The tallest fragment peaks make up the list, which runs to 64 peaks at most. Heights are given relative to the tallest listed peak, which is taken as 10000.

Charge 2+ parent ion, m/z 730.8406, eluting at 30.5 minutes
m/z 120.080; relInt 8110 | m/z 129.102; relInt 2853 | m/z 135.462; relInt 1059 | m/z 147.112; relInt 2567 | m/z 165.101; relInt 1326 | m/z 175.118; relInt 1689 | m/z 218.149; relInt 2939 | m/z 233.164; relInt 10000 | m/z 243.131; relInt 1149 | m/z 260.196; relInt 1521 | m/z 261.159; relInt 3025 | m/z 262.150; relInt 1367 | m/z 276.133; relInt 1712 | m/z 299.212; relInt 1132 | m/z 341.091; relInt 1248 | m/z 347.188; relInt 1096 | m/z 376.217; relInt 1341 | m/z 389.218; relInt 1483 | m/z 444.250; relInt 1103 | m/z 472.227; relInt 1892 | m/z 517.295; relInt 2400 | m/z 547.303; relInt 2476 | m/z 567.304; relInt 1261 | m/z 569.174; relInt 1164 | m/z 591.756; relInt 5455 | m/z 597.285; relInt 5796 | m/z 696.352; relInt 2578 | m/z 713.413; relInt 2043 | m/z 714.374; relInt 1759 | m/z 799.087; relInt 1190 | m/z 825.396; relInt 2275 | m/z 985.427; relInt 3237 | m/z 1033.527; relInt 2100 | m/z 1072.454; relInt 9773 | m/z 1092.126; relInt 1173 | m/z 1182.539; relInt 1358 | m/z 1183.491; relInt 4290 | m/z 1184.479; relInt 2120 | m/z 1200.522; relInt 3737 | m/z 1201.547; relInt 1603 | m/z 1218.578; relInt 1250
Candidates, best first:
#1 LFQSC(+57.02)EVSYEAK (firm, 99%)
Modifications: carbamidomethylation on C5; Monoisotopic mass: 1459.6653 Da; Protein: Abhydrolase domain-containing protein lid-1 (lid-1, O02218); Organism: Caenorhabditis elegans; Order taken from the database: L1-F2, S8-Y9
Assignments:
- a2, 233.16
- y9, 1072.45
- imm(F), 120.08
- y5, 597.29
- y10-H2O^2, 591.76
- y10-NH3, 1183.49
- y10, 1200.52
- y8, 985.43
- b2, 261.16
- y2, 218.15
- y1-H2O, 129.10
- y6, 696.35
- y1, 147.11
- y7, 825.40
- int FQ, 276.13
- b3, 389.22
- y3, 347.19

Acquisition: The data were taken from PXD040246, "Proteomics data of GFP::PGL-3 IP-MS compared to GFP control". This sample is of Caenorhabditis elegans origin. Immunoprecipitation-mass spectrometry was used to identify protein components of PGL granules in heat-stressed Caenorhabditis elegans embryos. GFP::PGL-3 was pulled down with GFP-Trap beads from extracts of embryos grown at 26 °C and compared with a GFP-only control pull-down. Sample conditions: material: embryos; treatment: heat stress (26 °C); extract: GFP-Trap immunoprecipitation. The proteins underwent trypsin digestion. Instrument: Orbitrap Exploris 480 (fragmentation by HCD).